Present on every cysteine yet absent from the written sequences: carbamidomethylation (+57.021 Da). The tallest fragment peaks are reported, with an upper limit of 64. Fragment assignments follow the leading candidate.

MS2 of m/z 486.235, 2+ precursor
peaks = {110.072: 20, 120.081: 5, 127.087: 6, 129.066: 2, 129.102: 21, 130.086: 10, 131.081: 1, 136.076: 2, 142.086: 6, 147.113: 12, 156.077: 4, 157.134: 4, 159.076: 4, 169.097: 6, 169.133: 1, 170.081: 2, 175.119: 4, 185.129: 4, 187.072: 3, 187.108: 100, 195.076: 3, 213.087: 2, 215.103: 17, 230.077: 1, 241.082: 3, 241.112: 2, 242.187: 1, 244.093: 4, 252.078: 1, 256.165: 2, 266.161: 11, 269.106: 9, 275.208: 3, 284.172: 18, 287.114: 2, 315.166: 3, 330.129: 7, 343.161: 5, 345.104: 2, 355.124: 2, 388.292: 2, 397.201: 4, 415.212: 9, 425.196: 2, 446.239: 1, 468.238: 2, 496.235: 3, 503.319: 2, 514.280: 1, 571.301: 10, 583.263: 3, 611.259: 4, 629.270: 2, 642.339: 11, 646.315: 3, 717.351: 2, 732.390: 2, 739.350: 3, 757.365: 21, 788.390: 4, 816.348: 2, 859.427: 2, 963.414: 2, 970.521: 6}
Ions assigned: 147.113: y(1) +K | 284.172: y(2) +H | 415.212: y(3) +M | 514.280: y(4) +V | 571.301: y(5) +G | 642.339: y(6) +A | 757.365: y(7) +D | 215.103: b(2) +DV | 330.129: b(3) +D | 129.102: y(1)-H2O | 130.086: y(1)-NH3 | 266.161: y(2)-H2O | 397.201: y(3)-H2O | 739.350: y(7)-H2O | 187.108: a(2) | 129.066: internal AG | 159.076: internal DA-CO | 187.072: internal DA | 241.112: internal MH-CO | 244.093: internal DAG | 269.106: internal MH | 343.161: internal VDAG | 425.196: internal GVMH | 110.072: H immonium
Suggested sequence: DVDAGVMHK - 99%
Mods: none; Calculated mass: 970.4542 Da; Observed mass: 970.455 Da; Residues the ladder does not order: D1-V2

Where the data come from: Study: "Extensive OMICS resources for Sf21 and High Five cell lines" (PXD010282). Species listed for the study: Spodoptera frugiperda and Trichoplusia ni. Experimental condition: strain: Sf21; material: cells; extract: tryptic peptides, high pH reversed-phase prefractionated; method: MaxQuant Andromeda peak list, HCD FTMS. Cleavage enzyme: trypsin. Note that fragments of known charge are reported as if singly charged.